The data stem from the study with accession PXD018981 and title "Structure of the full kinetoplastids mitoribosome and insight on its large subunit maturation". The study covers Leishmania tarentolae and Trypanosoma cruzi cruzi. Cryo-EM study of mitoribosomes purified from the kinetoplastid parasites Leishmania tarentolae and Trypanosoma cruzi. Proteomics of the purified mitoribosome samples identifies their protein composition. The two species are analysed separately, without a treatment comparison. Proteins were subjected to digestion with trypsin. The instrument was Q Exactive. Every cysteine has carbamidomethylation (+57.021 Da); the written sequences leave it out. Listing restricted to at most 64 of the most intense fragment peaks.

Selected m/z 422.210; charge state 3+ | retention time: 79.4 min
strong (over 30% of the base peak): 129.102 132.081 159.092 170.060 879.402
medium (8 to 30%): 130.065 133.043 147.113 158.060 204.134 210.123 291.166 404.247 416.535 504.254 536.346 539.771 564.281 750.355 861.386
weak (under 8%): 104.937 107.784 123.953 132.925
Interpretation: WAKEWCLSGK, probability 99%
Mods: only the fixed ones; Molecular formula: C58H85N15O15S; Calculated mass: 1263.6070 Da; Matched intensity: 59%; Bond coverage: 9 of 9; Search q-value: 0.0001; Order taken from the database: none
Ion assignments:
129.102 y1-18
159.092 imm(W)
879.402 y7
291.166 y3
404.247 y4
416.535 precursor-17^3
564.281 y5
750.355 y6
204.134 y2
539.771 y9^2
504.254 y8^2
133.043 imm(C(cam))
147.113 y1